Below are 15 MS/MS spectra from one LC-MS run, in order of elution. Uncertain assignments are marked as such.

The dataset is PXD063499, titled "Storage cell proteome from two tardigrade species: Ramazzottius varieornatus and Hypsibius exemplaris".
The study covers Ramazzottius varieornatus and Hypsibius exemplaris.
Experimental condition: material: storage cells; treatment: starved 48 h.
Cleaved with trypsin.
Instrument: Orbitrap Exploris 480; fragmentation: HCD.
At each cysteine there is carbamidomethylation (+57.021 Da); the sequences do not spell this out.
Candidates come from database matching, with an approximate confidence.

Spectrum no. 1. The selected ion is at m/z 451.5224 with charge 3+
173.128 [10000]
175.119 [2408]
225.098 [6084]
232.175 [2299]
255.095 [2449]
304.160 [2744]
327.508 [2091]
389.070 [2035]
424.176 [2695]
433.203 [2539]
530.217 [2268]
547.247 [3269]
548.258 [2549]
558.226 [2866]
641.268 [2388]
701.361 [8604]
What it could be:
  SHAFDTM[Oxidation]NEER [strong]
Monoisotopic mass: 1351.5463 Da
Error: -0.7 ppm
Bonds covered: 6 of 10
From protein: Apple domain-containing protein (BV898_12467, A0A1W0WDI1)
Residues: 655-665
Observed mass: 1351.545 Da
Fragment assignments:
173.128 [10000] <n/a>
175.119 [2408] <y1>
225.098 [6084] <b2>
232.175 [2299] <n/a>
255.095 [2449] <n/a>
304.160 [2744] <y2>
327.508 [2091] <n/a>
389.070 [2035] <n/a>
424.176 [2695] <n/a>
433.203 [2539] <y3>
530.217 [2268] <y4-NH3>
547.247 [3269] <y4>
548.258 [2549] <n/a>
558.226 [2866] <b5>
641.268 [2388] <b6-H2O>
701.361 [8604] <n/a>

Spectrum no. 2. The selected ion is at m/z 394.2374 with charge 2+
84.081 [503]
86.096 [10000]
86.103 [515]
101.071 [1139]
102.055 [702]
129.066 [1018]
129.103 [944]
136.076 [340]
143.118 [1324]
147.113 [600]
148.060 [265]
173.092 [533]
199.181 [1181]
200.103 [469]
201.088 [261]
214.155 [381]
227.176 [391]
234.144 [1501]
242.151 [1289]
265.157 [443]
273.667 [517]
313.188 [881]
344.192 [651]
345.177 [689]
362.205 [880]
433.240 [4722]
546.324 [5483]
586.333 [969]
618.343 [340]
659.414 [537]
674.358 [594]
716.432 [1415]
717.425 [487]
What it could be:
  AGIIAQSK [very strong]
Monoisotopic mass: 786.4600 Da
Error: +0.4 ppm
Bonds covered: 7 of 7
Observed mass: 786.460 Da
Fragment assignments:
84.081 [503] <K-NH3 immonium>
86.096 [10000] <L/I immonium>
86.103 [515] <n/a>
101.071 [1139] <a2>
102.055 [702] <n/a>
129.066 [1018] <b2>
129.103 [944] <y1-H2O>
136.076 [340] <n/a>
143.118 [1324] <n/a>
147.113 [600] <y1>
148.060 [265] <n/a>
173.092 [533] <n/a>
199.181 [1181] <internal-II-CO>
200.103 [469] <internal-AQ>
201.088 [261] <n/a>
214.155 [381] <a3>
227.176 [391] <internal-II>
234.144 [1501] <y2>
242.151 [1289] <b3>
265.157 [443] <y5-NH3 2+>
273.667 [517] <y5 2+>
313.188 [881] <internal-IAQ>
344.192 [651] <y3-H2O>
345.177 [689] <y3-NH3>
362.205 [880] <y3>
433.240 [4722] <y4>
546.324 [5483] <y5>
586.333 [969] <n/a>
618.343 [340] <n/a>
659.414 [537] <y6>
674.358 [594] <n/a>
716.432 [1415] <y7>
717.425 [487] <n/a>

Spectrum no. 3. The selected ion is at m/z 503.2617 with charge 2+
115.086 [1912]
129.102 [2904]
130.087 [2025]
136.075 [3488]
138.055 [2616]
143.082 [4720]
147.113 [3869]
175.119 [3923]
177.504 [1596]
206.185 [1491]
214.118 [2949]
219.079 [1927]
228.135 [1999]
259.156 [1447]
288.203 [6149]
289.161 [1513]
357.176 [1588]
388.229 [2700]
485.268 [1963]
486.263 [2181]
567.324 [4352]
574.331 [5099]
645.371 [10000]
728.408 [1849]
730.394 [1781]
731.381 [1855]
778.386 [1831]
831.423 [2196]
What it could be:
  AAAM[Oxidation]ASVVGGR [strong]
Monoisotopic mass: 1004.5073 Da
Error: +1.5 ppm
Bonds covered: 7 of 10
From protein: Troponin T (BV898_06702, A0A1W0WVS1)
Residues: 132-142
Observed mass: 1004.509 Da
Fragment assignments:
115.086 [1912] <a2>
129.102 [2904] <n/a>
130.087 [2025] <n/a>
136.075 [3488] <n/a>
138.055 [2616] <n/a>
143.082 [4720] <b2>
147.113 [3869] <n/a>
175.119 [3923] <y1>
177.504 [1596] <n/a>
206.185 [1491] <n/a>
214.118 [2949] <b3>
219.079 [1927] <internal-AM[Oxidation]>
228.135 [1999] <n/a>
259.156 [1447] <n/a>
288.203 [6149] <n/a>
289.161 [1513] <y3>
357.176 [1588] <n/a>
388.229 [2700] <y4>
485.268 [1963] <n/a>
486.263 [2181] <n/a>
567.324 [4352] <n/a>
574.331 [5099] <y6>
645.371 [10000] <y7>
728.408 [1849] <y8-CH4SO>
730.394 [1781] <n/a>
731.381 [1855] <n/a>
778.386 [1831] <n/a>
831.423 [2196] <n/a>

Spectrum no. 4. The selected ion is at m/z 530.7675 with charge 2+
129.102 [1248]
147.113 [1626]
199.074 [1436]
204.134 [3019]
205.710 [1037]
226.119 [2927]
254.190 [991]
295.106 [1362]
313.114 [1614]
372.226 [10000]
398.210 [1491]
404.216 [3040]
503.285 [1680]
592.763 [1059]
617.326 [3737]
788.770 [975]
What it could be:
  ESNINVAEGK [very strong]
Monoisotopic mass: 1059.5197 Da
Error: +0.7 ppm
Bonds covered: 5 of 9
From protein: Stomatin-like protein 2, mitochondrial (BV898_01912, A0A1W0XA21)
Residues: 257-266
Observed mass: 1059.520 Da
Fragment assignments:
129.102 [1248] <y1-H2O>
147.113 [1626] <y1>
199.074 [1436] <b2-H2O>
204.134 [3019] <y2>
205.710 [1037] <n/a>
226.119 [2927] <n/a>
254.190 [991] <n/a>
295.106 [1362] <n/a>
313.114 [1614] <b3-H2O>
372.226 [10000] <n/a>
398.210 [1491] <n/a>
404.216 [3040] <y4>
503.285 [1680] <y5>
592.763 [1059] <n/a>
617.326 [3737] <y6>
788.770 [975] <n/a>

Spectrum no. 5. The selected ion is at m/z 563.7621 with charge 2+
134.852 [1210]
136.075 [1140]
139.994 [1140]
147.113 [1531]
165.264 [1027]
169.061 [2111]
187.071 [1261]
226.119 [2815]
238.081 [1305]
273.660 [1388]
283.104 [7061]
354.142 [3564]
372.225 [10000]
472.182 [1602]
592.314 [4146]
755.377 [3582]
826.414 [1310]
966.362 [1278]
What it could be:
  EGNAYGYPQK [very strong]
Monoisotopic mass: 1125.5091 Da
Error: +0.5 ppm
Bonds covered: 6 of 9
From protein: Small ribosomal subunit protein RACK1 (BV898_08827, A0A1W0WPH8)
Residues: 57-66
Observed mass: 1125.510 Da
Fragment assignments:
134.852 [1210] <n/a>
136.075 [1140] <Y immonium>
139.994 [1140] <n/a>
147.113 [1531] <y1>
165.264 [1027] <n/a>
169.061 [2111] <b2-H2O>
187.071 [1261] <b2>
226.119 [2815] <internal-PQ>
238.081 [1305] <n/a>
273.660 [1388] <n/a>
283.104 [7061] <b3-H2O>
354.142 [3564] <b4-H2O>
372.225 [10000] <y3>
472.182 [1602] <n/a>
592.314 [4146] <y5>
755.377 [3582] <y6>
826.414 [1310] <y7>
966.362 [1278] <n/a>

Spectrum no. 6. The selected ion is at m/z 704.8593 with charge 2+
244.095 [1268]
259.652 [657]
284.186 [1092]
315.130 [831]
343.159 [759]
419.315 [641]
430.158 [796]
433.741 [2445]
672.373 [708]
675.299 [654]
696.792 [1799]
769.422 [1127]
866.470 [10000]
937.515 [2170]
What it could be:
  LDNEAPPPATEVR [strong]
Monoisotopic mass: 1407.6994 Da
Error: +3.3 ppm
Bonds covered: 5 of 12
From protein: Fe2OG dioxygenase domain-containing protein (BV898_05016, A0A1W0X0F0)
Residues: 72-84
Observed mass: 1407.704 Da
Fragment assignments:
244.095 [1268] <internal-NE>
259.652 [657] <n/a>
284.186 [1092] <n/a>
315.130 [831] <internal-NEA>
343.159 [759] <b3>
419.315 [641] <n/a>
430.158 [796] <internal-DNEA>
433.741 [2445] <y8 2+>
672.373 [708] <y6>
675.299 [654] <n/a>
696.792 [1799] <n/a>
769.422 [1127] <y7>
866.470 [10000] <y8>
937.515 [2170] <y9>

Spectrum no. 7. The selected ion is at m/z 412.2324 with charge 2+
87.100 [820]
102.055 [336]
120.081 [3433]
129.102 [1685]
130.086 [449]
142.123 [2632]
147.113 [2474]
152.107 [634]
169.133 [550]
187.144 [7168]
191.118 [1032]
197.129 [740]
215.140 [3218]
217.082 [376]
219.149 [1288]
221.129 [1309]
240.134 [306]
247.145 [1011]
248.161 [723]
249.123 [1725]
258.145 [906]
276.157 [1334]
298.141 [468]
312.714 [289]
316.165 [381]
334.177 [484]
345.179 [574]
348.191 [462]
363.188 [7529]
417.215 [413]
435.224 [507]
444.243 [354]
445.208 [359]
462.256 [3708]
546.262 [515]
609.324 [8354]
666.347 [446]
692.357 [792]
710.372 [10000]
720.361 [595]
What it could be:
  ITFVSEK [very strong]
Monoisotopic mass: 822.4487 Da
Error: +1.9 ppm
Bonds covered: 6 of 6
Observed mass: 822.450 Da
Fragment assignments:
87.100 [820] <n/a>
102.055 [336] <E immonium>
120.081 [3433] <F immonium>
129.102 [1685] <y1-H2O>
130.086 [449] <y1-NH3>
142.123 [2632] <n/a>
147.113 [2474] <y1>
152.107 [634] <n/a>
169.133 [550] <n/a>
187.144 [7168] <a2>
191.118 [1032] <n/a>
197.129 [740] <b2-H2O>
215.140 [3218] <b2>
217.082 [376] <internal-SE>
219.149 [1288] <internal-FV-CO>
221.129 [1309] <internal-TF-CO>
240.134 [306] <n/a>
247.145 [1011] <internal-FV>
248.161 [723] <n/a>
249.123 [1725] <internal-TF>
258.145 [906] <y2-H2O>
276.157 [1334] <y2>
298.141 [468] <n/a>
312.714 [289] <n/a>
316.165 [381] <internal-FVS-H2O>
334.177 [484] <internal-FVS>
345.179 [574] <y3-H2O>
348.191 [462] <internal-TFV>
363.188 [7529] <y3>
417.215 [413] <n/a>
435.224 [507] <internal-TFVS>
444.243 [354] <y4-H2O>
445.208 [359] <n/a>
462.256 [3708] <y4>
546.262 [515] <n/a>
609.324 [8354] <y5>
666.347 [446] <n/a>
692.357 [792] <y6-H2O>
710.372 [10000] <y6>
720.361 [595] <n/a>

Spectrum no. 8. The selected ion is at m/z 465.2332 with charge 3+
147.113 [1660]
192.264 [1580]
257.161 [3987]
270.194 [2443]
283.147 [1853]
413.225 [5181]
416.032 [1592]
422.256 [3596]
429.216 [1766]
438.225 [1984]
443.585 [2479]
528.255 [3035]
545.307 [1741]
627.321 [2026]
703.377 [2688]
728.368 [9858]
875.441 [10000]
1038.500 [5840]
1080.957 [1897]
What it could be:
  AGGGIYFTVDHTR [very strong]
Monoisotopic mass: 1392.6786 Da
Error: -0.6 ppm
Bonds covered: 6 of 12
From protein: Probable imidazolonepropionase (BV898_14633, A0A9X6RJP1)
Residues: 131-143
Observed mass: 1392.678 Da
Fragment assignments:
147.113 [1660] <n/a>
192.264 [1580] <n/a>
257.161 [3987] <n/a>
270.194 [2443] <n/a>
283.147 [1853] <n/a>
413.225 [5181] <y3>
416.032 [1592] <n/a>
422.256 [3596] <n/a>
429.216 [1766] <y7-H2O 2+>
438.225 [1984] <y7 2+>
443.585 [2479] <n/a>
528.255 [3035] <y4>
545.307 [1741] <n/a>
627.321 [2026] <y5>
703.377 [2688] <n/a>
728.368 [9858] <y6>
875.441 [10000] <y7>
1038.500 [5840] <y8>
1080.957 [1897] <n/a>

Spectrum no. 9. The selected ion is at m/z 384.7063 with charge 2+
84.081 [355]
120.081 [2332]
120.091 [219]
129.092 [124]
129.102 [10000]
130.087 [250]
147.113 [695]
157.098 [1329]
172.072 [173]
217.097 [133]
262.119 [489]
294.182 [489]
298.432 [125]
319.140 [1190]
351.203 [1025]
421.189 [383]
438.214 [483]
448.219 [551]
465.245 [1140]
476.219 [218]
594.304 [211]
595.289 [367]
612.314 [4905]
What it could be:
  GVFNGFK [strong]
Monoisotopic mass: 767.3966 Da
Error: +1.8 ppm
Bonds covered: 5 of 6
From protein: Phosphate carrier protein, mitochondrial (BV898_01770, A0A1W0X9M4)
Residues: 159-165
Observed mass: 767.398 Da
Fragment assignments:
84.081 [355] <K-NH3 immonium>
120.081 [2332] <F immonium>
120.091 [219] <n/a>
129.092 [124] <n/a>
129.102 [10000] <a2>
130.087 [250] <y1-NH3>
147.113 [695] <y1>
157.098 [1329] <b2>
172.072 [173] <internal-NG>
217.097 [133] <n/a>
262.119 [489] <internal-FN>
294.182 [489] <y2>
298.432 [125] <n/a>
319.140 [1190] <internal-FNG>
351.203 [1025] <y3>
421.189 [383] <n/a>
438.214 [483] <n/a>
448.219 [551] <y4-NH3>
465.245 [1140] <y4>
476.219 [218] <n/a>
594.304 [211] <n/a>
595.289 [367] <y5-NH3>
612.314 [4905] <y5>

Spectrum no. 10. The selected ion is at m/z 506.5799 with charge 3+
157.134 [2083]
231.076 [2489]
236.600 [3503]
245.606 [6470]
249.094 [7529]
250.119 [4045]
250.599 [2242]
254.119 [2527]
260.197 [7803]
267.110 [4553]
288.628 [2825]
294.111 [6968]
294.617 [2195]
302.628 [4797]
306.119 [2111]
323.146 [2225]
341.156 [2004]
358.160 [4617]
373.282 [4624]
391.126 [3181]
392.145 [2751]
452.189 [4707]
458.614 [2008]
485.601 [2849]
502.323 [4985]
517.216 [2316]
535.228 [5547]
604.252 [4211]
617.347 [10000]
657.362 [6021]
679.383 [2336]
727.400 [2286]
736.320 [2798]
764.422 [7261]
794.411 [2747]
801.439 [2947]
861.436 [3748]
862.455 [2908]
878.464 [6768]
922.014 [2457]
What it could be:
  EHGQTSNFDELLK [very strong]
Monoisotopic mass: 1516.7158 Da
Error: +1.4 ppm
Bonds covered: 8 of 12
From protein: Long-chain-fatty-acid--CoA ligase (BV898_00130, A0A1W0XEZ0)
Residues: 596-608
Observed mass: 1516.718 Da
Fragment assignments:
157.134 [2083] <n/a>
231.076 [2489] <n/a>
236.600 [3503] <n/a>
245.606 [6470] <n/a>
249.094 [7529] <n/a>
250.119 [4045] <n/a>
250.599 [2242] <n/a>
254.119 [2527] <n/a>
260.197 [7803] <y2>
267.110 [4553] <b2>
288.628 [2825] <n/a>
294.111 [6968] <n/a>
294.617 [2195] <n/a>
302.628 [4797] <n/a>
306.119 [2111] <b3-H2O>
323.146 [2225] <internal-HGQ>
341.156 [2004] <n/a>
358.160 [4617] <internal-DEL>
373.282 [4624] <y3>
391.126 [3181] <n/a>
392.145 [2751] <internal-FDE>
452.189 [4707] <b4>
458.614 [2008] <n/a>
485.601 [2849] <n/a>
502.323 [4985] <y4>
517.216 [2316] <n/a>
535.228 [5547] <b5-H2O>
604.252 [4211] <n/a>
617.347 [10000] <y5>
657.362 [6021] <n/a>
679.383 [2336] <n/a>
727.400 [2286] <n/a>
736.320 [2798] <n/a>
764.422 [7261] <y6>
794.411 [2747] <n/a>
801.439 [2947] <n/a>
861.436 [3748] <y7-NH3>
862.455 [2908] <n/a>
878.464 [6768] <y7>
922.014 [2457] <n/a>

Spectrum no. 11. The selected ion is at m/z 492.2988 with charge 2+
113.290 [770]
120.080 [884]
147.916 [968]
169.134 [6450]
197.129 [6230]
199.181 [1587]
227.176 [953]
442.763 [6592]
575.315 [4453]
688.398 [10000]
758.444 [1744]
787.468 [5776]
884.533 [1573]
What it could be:
  VPVITLGER [strong]
Monoisotopic mass: 982.5811 Da
Error: +1.9 ppm
Bonds covered: 4 of 8
From protein: Ribokinase (BV898_10853, A0A1W0WIE6)
Residues: 217-225
Observed mass: 982.583 Da
Fragment assignments:
113.290 [770] <n/a>
120.080 [884] <n/a>
147.916 [968] <n/a>
169.134 [6450] <a2>
197.129 [6230] <b2>
199.181 [1587] <n/a>
227.176 [953] <n/a>
442.763 [6592] <y8 2+>
575.315 [4453] <y5>
688.398 [10000] <y6>
758.444 [1744] <n/a>
787.468 [5776] <y7>
884.533 [1573] <n/a>

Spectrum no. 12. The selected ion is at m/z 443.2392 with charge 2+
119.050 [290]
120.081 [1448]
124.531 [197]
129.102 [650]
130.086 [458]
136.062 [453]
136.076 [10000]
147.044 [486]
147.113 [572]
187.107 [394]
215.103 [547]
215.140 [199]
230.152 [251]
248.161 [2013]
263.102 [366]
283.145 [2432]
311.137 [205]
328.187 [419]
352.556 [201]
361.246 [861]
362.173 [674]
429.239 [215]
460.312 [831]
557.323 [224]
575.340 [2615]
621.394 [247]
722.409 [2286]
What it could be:
  YFDVLTK [very strong]
Monoisotopic mass: 884.4644 Da
Error: -0.6 ppm
Bonds covered: 6 of 6
From protein: RRM domain-containing protein (BV898_06904, A0A1W0WV47)
Residues: 348-354
Observed mass: 884.464 Da
Fragment assignments:
119.050 [290] <n/a>
120.081 [1448] <F immonium>
124.531 [197] <n/a>
129.102 [650] <y1-H2O>
130.086 [458] <y1-NH3>
136.062 [453] <n/a>
136.076 [10000] <Y immonium>
147.044 [486] <n/a>
147.113 [572] <y1>
187.107 [394] <internal-DV-CO>
215.103 [547] <internal-DV>
215.140 [199] <internal-LT>
230.152 [251] <y2-H2O>
248.161 [2013] <y2>
263.102 [366] <internal-FD>
283.145 [2432] <a2>
311.137 [205] <b2>
328.187 [419] <internal-DVL>
352.556 [201] <n/a>
361.246 [861] <y3>
362.173 [674] <internal-FDV>
429.239 [215] <n/a>
460.312 [831] <y4>
557.323 [224] <n/a>
575.340 [2615] <y5>
621.394 [247] <n/a>
722.409 [2286] <y6>

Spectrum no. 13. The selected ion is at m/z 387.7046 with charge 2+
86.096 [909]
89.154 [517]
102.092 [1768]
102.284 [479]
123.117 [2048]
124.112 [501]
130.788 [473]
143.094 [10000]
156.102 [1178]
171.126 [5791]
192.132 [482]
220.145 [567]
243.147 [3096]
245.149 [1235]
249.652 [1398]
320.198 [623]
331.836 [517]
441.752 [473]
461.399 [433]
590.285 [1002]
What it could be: unknown
Observed mass: 773.395 Da

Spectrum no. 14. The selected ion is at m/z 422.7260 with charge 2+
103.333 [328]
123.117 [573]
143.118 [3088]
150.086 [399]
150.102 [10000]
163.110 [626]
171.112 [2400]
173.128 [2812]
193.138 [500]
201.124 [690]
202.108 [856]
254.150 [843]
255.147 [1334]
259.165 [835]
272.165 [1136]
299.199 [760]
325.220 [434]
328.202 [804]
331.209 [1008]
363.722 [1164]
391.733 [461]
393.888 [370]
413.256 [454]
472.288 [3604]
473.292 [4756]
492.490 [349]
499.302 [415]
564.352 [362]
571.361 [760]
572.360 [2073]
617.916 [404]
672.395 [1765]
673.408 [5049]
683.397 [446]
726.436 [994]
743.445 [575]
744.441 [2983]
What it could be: not identified
Observed mass: 843.437 Da

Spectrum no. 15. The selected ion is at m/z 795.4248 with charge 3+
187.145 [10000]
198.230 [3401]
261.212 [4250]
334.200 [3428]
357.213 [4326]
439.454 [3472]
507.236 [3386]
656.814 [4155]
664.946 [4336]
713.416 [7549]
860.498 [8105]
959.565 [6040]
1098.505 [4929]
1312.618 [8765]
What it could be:
  TLTAVHENM[Oxidation]LADIVFPAEIVGK [weak]
Observed mass: 2383.253 Da
Fragment assignments:
187.145 [10000] <a2>
198.230 [3401] <n/a>
261.212 [4250] <n/a>
334.200 [3428] <n/a>
357.213 [4326] <y7 2+>
439.454 [3472] <n/a>
507.236 [3386] <b9 2+>
656.814 [4155] <b12 2+>
664.946 [4336] <n/a>
713.416 [7549] <y7>
860.498 [8105] <y8>
959.565 [6040] <y9>
1098.505 [4929] <n/a>
1312.618 [8765] <b12>